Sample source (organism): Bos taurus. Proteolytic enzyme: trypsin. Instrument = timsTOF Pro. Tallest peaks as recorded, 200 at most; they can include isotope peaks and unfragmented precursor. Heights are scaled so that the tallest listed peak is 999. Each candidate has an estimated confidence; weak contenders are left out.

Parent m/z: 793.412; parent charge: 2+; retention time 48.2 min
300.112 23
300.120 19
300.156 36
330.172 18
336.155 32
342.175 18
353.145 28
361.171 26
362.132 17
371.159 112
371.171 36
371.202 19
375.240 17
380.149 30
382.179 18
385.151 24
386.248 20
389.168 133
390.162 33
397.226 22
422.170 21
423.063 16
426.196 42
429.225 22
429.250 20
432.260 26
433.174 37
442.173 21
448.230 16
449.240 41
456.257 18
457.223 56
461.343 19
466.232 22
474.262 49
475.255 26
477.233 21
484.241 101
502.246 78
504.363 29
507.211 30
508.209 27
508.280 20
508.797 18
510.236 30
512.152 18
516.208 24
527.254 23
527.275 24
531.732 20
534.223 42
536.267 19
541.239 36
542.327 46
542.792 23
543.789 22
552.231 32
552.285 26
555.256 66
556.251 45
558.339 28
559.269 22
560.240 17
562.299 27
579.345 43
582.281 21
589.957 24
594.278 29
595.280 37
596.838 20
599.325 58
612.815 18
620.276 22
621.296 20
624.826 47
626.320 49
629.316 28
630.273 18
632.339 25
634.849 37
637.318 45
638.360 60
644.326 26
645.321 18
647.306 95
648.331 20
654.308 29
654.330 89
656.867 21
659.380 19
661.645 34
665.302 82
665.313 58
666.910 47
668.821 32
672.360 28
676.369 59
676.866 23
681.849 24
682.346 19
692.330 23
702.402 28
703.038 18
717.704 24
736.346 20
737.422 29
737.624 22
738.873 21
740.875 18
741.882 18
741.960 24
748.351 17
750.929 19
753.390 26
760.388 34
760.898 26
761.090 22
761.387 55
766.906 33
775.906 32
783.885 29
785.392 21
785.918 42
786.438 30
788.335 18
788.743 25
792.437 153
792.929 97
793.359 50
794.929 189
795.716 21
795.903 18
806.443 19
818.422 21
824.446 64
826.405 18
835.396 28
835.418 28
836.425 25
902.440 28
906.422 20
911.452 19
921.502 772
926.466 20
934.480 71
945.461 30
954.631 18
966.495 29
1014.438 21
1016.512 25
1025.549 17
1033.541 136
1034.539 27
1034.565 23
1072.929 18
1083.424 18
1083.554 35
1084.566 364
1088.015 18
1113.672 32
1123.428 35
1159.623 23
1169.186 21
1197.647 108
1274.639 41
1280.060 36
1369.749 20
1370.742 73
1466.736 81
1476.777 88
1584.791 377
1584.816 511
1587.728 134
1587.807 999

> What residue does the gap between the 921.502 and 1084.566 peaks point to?
That is a gap of 163.064, so it matches tyrosine (Y) (residue mass 163.063).

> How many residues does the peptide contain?
14 residues.

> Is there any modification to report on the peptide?
No.

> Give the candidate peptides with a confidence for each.
ESTALYPSVYLNTK (very strong, 99%)

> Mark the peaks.
y8 at 921.502 | y9 at 1084.566 | b4 at 389.168 | b4-H2O at 371.159 | y10 at 1197.647 | b5-H2O at 484.241 | b6-H2O at 647.306 | b5 at 502.246 | y7 at 824.446 | y5 at 638.360 | y12-H2O(2+) at 676.369 | y10(2+) at 599.325 | b6 at 665.313 | a6 at 637.318 | internal TALY at 449.240 | y11(2+) at 634.849 | y6 at 737.422 | a4 at 361.171 | y9(2+) at 542.792 | y12-H2O(2+) isotope at 676.866 | y12 at 1369.749 | b3-H2O at 300.120 | y7-H2O at 806.443

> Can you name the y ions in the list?
y5, y6, y7, y8, y9, y10, y11 and y12.

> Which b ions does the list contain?
b4, b5 and b6.

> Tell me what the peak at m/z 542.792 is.
Peak m/z 542.792 -> y9(2+): the last 9 residues (YPSVYLNTK), charge 2+.